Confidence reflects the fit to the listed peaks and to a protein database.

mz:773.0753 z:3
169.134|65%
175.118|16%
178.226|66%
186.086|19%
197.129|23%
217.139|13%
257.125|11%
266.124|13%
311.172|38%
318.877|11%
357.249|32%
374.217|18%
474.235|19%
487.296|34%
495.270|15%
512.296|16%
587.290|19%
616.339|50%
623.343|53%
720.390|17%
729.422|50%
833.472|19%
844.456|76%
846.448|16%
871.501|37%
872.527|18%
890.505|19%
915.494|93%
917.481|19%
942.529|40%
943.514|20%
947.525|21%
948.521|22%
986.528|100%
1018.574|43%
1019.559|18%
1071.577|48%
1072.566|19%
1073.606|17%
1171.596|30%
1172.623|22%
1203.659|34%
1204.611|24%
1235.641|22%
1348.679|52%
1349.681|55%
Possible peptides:
1) IMIHQPLGGAQGQAADIEIQAR, probability 99%
Modifications: none | Chemical formula: C99H165N31O31S | Calculated mass: 2316.2008 Da | Error: +1.4 ppm | Share of listed intensity explained: 47% | Cleavages seen: 15 of 21 | Neutral mass: 2316.204 Da
Assigned peaks:
- 175.118: y1+
- 186.086: internal-QG
- 217.139: a2+
- 257.125: internal-GAQ
- 266.124: internal-HQ
- 374.217: y3+
- 487.296: y4+
- 495.270: b4+
- 616.339: y5+
- 623.343: b5+
- 720.390: b6+
- 729.422: y6+
- 833.472: b7+
- 844.456: y7+
- 890.505: b8+
- 915.494: y8+
- 947.525: b9+
- 948.521: b9+ isotope
- 986.528: y9+
- 1171.596: y11+

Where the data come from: The sample is from Pyropia haitanensis. The study asks how the intertidal red alga Neoporphyra haitanensis responds at the protein level to desiccation and rehydration cycling. Thalli were air-dried to set relative water contents and then rehydrated. These runs compare fully hydrated thalli with thalli dried to 5% relative water content, using label-free proteomics. Sample conditions: material: thalli; treatment: hydrated (control). Proteins were digested with trypsin. Run on Orbitrap Fusion Lumos, fragmented with HCD.